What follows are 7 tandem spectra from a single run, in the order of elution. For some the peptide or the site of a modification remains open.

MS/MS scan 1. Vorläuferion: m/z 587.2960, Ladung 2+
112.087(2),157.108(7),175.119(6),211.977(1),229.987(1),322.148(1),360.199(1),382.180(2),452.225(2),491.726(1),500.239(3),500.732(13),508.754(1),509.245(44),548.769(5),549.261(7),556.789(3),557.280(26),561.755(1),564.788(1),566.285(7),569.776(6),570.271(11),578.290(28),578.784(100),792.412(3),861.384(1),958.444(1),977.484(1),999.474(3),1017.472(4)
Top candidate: none found

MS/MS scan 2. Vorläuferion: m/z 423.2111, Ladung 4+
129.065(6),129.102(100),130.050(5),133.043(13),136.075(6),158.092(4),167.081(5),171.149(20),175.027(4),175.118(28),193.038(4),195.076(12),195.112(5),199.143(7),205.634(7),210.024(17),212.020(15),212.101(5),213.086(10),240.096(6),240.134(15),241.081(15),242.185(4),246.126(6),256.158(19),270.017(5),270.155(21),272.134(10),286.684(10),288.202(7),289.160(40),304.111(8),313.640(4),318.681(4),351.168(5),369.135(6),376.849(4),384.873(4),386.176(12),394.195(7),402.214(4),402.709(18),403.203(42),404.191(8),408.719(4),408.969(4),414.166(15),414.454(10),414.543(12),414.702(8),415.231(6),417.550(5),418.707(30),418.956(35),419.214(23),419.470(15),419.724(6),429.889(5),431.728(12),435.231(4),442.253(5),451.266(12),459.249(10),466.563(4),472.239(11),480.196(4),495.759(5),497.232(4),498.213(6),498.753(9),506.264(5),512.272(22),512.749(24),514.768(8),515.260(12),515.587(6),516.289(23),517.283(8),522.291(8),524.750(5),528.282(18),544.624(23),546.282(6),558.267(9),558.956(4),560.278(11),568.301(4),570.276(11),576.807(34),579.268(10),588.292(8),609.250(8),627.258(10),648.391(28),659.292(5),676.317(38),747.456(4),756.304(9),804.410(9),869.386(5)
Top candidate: QEEKEQ[+0.9840]IKC[+57.0215]LNNR, probability 95%
Modified residues: deamidation on Q6 and carbamidomethylation on C9
Chemical formula: C68H116N22O26S
Precursor mass error: +0.1 ppm
Fragment annotation: 175.12 y(1), 289.16 y(2), 403.20 y(3), 516.29 y(4), 676.32 y(5), 804.41 y(6), 402.71 y(6)++, 459.25 y(7)++, 588.29 y(9)++, 435.23 y(10)+++, 158.09 y(1)-NH3, 272.13 y(2)-NH3, 386.18 y(3)-NH3, 659.29 y(5)-NH3, 394.20 y(6)-NH3++, 515.26 y(8)-NH3++, 240.10 b(2)-H2O, 241.08 b(2)-NH3, 369.14 b(3)-H2O, 497.23 b(4)-H2O, 498.21 b(4)-NH3, 627.26 b(5)-NH3, 313.64 b(5)-H2O++, 756.30 b(6)-NH3, 869.39 b(7)-NH3, 498.75 b(8)-H2O++, 418.71 prec-H2O++++, 418.96 prec-NH3++++, 402.21 IKC[+57.0215] internal, 133.04 immonium C(cam)

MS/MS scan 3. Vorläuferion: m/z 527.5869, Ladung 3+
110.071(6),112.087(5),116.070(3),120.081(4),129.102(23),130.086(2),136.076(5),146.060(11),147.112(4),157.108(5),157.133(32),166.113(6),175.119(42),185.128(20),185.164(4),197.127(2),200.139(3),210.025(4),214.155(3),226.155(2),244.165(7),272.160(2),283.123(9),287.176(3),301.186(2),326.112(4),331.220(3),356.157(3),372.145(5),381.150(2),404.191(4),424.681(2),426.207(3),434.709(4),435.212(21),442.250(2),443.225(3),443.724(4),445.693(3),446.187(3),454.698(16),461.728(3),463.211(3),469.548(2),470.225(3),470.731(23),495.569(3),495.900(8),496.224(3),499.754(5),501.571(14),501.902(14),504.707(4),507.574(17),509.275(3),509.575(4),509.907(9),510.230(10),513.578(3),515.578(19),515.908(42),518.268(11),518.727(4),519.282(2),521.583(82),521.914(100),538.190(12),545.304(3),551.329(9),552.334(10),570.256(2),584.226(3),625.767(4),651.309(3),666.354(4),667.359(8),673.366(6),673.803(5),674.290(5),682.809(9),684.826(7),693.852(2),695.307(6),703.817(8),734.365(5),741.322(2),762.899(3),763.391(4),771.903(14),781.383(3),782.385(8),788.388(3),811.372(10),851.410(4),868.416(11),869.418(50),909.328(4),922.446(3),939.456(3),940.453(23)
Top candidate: no confident match

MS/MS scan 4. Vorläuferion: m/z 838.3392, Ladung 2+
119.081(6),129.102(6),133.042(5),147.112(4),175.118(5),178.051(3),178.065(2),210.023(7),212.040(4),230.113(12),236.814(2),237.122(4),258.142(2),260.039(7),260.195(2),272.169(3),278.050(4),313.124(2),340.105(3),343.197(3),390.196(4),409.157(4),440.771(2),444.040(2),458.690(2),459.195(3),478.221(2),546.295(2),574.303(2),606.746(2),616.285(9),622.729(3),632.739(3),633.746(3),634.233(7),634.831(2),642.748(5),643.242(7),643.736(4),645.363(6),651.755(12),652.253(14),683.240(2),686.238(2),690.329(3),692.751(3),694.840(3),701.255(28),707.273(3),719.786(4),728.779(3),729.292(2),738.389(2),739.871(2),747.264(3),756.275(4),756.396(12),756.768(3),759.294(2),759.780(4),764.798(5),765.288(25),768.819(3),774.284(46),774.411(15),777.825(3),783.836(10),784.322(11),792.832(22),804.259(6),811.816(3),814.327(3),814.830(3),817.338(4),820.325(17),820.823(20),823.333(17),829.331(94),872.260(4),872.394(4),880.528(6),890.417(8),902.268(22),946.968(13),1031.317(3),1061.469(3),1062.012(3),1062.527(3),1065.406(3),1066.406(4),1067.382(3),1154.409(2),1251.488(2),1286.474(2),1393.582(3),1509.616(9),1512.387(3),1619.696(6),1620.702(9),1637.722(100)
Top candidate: FPESC[+57.0215]QDEVRDQK with a calcium ion in place of two protons (+37.947 Da); the site is not settled, probability 90%
Fragment annotation: 147.11 y(1), 390.20 y(3), 546.30 y(4), 645.36 y(5), 774.41 y(6), 764.80 y(12)++, 902.27 b(7), 1031.32 b(8), 1286.47 b(10), 643.74 b(10)++, 701.26 b(11)++, 765.29 b(12)++, 129.10 y(1)-H2O, 258.14 y(2)-NH3, 756.40 y(6)-H2O, 872.39 y(7)-NH3, 707.27 y(11)-H2O++, 692.75 b(11)-NH3++, 756.28 b(12)-H2O++, 756.77 b(12)-NH3++, 829.33 prec-H2O++, 133.04 immonium C(cam)

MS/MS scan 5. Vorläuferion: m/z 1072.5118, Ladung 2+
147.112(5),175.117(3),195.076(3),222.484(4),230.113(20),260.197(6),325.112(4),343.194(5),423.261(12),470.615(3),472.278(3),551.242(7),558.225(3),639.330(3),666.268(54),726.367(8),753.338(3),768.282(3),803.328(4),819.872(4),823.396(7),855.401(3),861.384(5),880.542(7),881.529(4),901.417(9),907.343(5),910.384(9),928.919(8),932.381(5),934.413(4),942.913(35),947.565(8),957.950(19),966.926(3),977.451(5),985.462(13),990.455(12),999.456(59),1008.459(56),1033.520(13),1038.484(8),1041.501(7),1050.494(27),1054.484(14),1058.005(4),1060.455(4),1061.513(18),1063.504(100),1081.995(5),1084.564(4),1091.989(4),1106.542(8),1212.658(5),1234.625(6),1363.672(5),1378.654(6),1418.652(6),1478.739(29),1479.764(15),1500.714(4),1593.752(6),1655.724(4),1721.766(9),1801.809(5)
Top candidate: TQLGEDHEKTKESSEYLK, carrying a sodium ion in place of a proton (+21.982 Da) at an undetermined site, probability 90%
Fragment annotation: 147.11 y(1), 260.20 y(2), 423.26 y(3), 639.33 y(5), 726.37 y(6), 855.40 y(7), 1084.56 y(9), 1212.66 y(10), 1478.74 y(12), 1593.75 y(13), 1801.81 y(15), 901.42 y(15)++, 957.95 y(16)++, 230.11 b(2), 343.19 b(3), 551.24 b(5), 666.27 b(6), 803.33 b(7), 932.38 b(8), 1060.46 b(9), 1418.65 b(12), 753.34 b(13)++, 1721.77 b(15), 861.38 b(15)++, 942.91 b(16)++, 999.46 b(17)++, 934.41 b(16)-NH3++, 990.46 b(17)-H2O++, 1063.50 prec-H2O++

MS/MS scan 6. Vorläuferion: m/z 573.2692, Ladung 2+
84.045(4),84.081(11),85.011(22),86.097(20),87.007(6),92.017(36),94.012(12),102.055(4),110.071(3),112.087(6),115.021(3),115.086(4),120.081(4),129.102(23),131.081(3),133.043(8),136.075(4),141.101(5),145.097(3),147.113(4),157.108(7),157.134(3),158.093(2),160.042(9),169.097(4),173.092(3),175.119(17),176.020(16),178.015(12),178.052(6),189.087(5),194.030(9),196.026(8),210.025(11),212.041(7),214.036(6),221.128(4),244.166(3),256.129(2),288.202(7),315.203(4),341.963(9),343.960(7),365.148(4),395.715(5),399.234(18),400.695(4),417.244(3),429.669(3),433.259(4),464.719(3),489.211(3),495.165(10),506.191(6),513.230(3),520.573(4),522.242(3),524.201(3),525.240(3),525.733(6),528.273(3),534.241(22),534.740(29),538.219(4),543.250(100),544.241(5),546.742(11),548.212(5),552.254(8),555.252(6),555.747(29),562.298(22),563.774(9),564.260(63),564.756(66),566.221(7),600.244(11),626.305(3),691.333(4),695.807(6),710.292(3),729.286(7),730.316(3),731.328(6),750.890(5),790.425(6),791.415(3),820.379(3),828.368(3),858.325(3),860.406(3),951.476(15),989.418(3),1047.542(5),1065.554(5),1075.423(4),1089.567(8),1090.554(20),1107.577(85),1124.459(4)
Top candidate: RLYEEEIR and a calcium ion in place of two protons (+37.947 Da), position not fixed by the fragments, probability 65%; else anything else, probability 35%
Fragment annotation: 175.12 y(1), 288.20 y(2), 417.24 y(3), 989.42 y(7), 433.26 b(3), 562.30 b(4), 729.29 b(5), 365.15 b(5)++, 858.33 b(6), 429.67 b(6)++, 157.11 y(1)-H2O, 158.09 y(1)-NH3, 399.23 y(3)-H2O, 566.22 y(4)-H2O, 564.26 prec-H2O++, 564.76 prec-NH3++, 84.05 immonium E-H2O, 86.10 immonium L/I, 102.06 immonium E, 112.09 immonium R-NH3, 136.08 immonium Y

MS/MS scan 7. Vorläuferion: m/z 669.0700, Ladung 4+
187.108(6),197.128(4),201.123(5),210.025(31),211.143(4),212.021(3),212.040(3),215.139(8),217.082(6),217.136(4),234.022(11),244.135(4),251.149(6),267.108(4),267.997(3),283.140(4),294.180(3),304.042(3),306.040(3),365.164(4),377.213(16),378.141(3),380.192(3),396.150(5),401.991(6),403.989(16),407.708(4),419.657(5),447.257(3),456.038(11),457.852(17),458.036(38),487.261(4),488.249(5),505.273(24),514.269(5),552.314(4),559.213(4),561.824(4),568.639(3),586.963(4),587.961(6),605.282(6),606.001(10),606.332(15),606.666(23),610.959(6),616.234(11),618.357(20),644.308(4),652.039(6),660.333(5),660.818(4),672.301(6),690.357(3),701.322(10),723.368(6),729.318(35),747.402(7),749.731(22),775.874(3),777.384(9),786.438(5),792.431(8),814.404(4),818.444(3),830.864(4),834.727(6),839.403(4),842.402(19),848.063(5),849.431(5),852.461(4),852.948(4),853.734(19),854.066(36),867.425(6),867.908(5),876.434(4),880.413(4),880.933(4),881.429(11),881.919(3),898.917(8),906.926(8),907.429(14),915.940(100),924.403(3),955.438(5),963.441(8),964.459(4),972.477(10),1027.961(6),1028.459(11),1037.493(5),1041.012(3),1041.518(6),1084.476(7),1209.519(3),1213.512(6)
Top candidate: LGYEEHIPGQTRDWNEELQTTR selected as M+1, probability 90%
Modified residues: none
Chemical formula: C115H174N34O40
Fragment annotation: 377.21 y(3), 505.27 y(4), 618.36 y(5), 747.40 y(6), 876.43 y(7), 915.94 y(15)++, 610.96 y(15)+++, 972.48 y(16)++, 1041.01 y(17)++, 834.73 y(20)+++, 853.73 y(21)+++, 729.32 b(6), 365.16 b(6)++, 842.40 b(7), 898.92 b(15)++, 963.44 b(16)++, 1027.96 b(17)++, 487.26 y(4)-H2O, 488.25 y(4)-NH3, 244.14 y(4)-H2O++, 906.93 y(15)-H2O++, 907.43 y(15)-NH3++, 701.32 a(6), 814.40 a(7), 283.14 PGQ internal, 378.14 EEH-H2O internal, 380.19 EHI internal, 396.15 EEH internal, 559.21 YEEH internal, 854.07 y(21)+++ M+1, 1028.46 b(17)++ M+1, 1041.52 y(17)++ M+1

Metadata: The study covers Homo sapiens and Mus musculus. Proteins were digested with trypsin. For these measurements the instrument was Q Exactive.